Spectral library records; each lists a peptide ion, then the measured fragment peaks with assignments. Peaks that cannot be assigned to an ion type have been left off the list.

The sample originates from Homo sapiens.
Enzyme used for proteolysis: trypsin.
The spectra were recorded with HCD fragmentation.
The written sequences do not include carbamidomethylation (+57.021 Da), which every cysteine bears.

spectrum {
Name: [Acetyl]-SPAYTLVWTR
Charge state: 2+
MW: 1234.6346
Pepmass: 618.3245
m/z  abundance  label
136.076  993  immonium Y
157.108  67  y1-H2O
158.092  88  y1-NH3
159.092  222  immonium W
175.119  531  y1
199.108  370  a2
209.092  999  b2-H2O
227.102  273  b2
276.166  165  y2
280.129  693  b3-H2O
298.139  226  b3
314.208  83  internal TLV
318.146  82  internal AYT-H2O
332.161  81  internal PAY
336.156  79  internal AYT
445.218  147  y3-NH3
462.244  256  y3
}
Conf.: high, 99%

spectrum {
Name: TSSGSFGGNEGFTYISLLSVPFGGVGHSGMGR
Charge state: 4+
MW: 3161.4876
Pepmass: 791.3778
m/z  abundance  label
120.081  63  immonium F
136.076  253  immonium Y
159.113  37  internal SV-CO
161.092  15  a2
173.128  46  internal IS-CO
183.113  16  internal IS-H2O
187.107  14  internal SV
189.087  17  b2
199.180  15  internal LL-CO
201.123  90  internal IS
217.133  79  internal PF-CO
227.175  19  internal LL
232.140  17  y2
237.123  30  internal TY-CO
245.128  35  internal PF
249.159  26  internal YI-CO
265.118  27  internal TY
277.154  12  internal YI
296.196  50  internal ISL-H2O
302.149  21  internal PFG
314.207  49  internal ISL
346.176  69  internal YIS-H2O
359.171  24  internal PFGG
364.186  13  internal YIS
401.240  25  internal SLLS
402.161  17  b5-H2O
420.201  25  y4
457.716  73  y10++
507.234  61  y5
531.253  64  y11++
549.229  23  b6-H2O
567.239  22  b6
570.772  43  y12-H2O++
579.777  999  y12++
606.250  66  b7-H2O
629.311  147  y13++
644.292  40  y6
663.275  18  b8-H2O
672.826  132  y14++
701.313  144  y7
720.364  11  y15-H2O++
729.368  118  y15++
785.910  33  y16++
795.324  14  b9
800.383  27  y8
829.426  74  y17++
857.403  44  y9
885.970  18  y18++
914.425  147  y10
924.367  33  b10
963.379  12  b11-H2O
964.370  12  b11-NH3
981.391  26  b11
1061.493  70  y11
1110.450  21  b12-H2O
1111.434  20  b12-NH3
1128.455  35  b12
1158.546  451  y12
1211.494  110  b13-H2O
1229.505  68  b13
1257.618  16  y13
1344.644  30  y14
1374.559  30  b14-H2O
1392.569  47  b14
1574.677  37  b16-H2O
}
Conf.: high, 99%

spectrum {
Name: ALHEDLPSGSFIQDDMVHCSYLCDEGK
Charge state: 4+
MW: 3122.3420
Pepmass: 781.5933
m/z  abundance  label
101.071  46  immonium Q
102.055  32  immonium E
104.053  53  immonium M
110.072  467  immonium H
120.081  999  immonium F
129.102  222  y1-H2O
130.086  95  y1-NH3
133.043  69  immonium C(cam)
136.076  98  immonium Y
147.113  105  y1
157.133  31  a2
167.081  40  internal PS-H2O
185.092  44  internal PS
186.124  84  y2-H2O
204.134  236  y2
207.113  75  internal SF-CO
235.107  44  internal SF
237.135  35  internal VH
242.150  50  internal IQ
244.093  49  internal QD
246.126  32  internal LC-CO
267.109  58  internal HE
274.120  67  internal LC
276.065  49  internal CD
298.097  60  internal HC
304.177  39  b3-H2O
315.166  177  y3-H2O
322.187  147  b3
326.173  48  internal DLP
333.178  114  y3
359.120  116  internal QDD
362.101  49  internal DDM
364.125  39  internal HED-H2O
382.135  128  internal HED
389.148  43  internal LCD
405.107  50  internal CDE
411.133  37  internal CSY
448.204  146  y4
451.230  78  b4
490.161  62  internal QDDM
495.221  119  internal LHED
504.245  35  b10++
548.251  57  b5-H2O
566.256  436  b5
608.231  203  y5
634.754  148  y10++
651.346  162  a6
679.340  680  b6
721.319  125  y6
807.322  42  y13++
864.836  50  y14++
884.378  70  y7
919.860  49  y15-H2O++
928.861  47  y15++
971.414  153  y8
989.468  210  b10-H2O
1007.479  119  b10
1131.443  184  y9
1154.546  61  b11
1250.499  32  y10-H2O
1268.502  190  y10
1367.564  31  y11
}
Conf.: high, 99%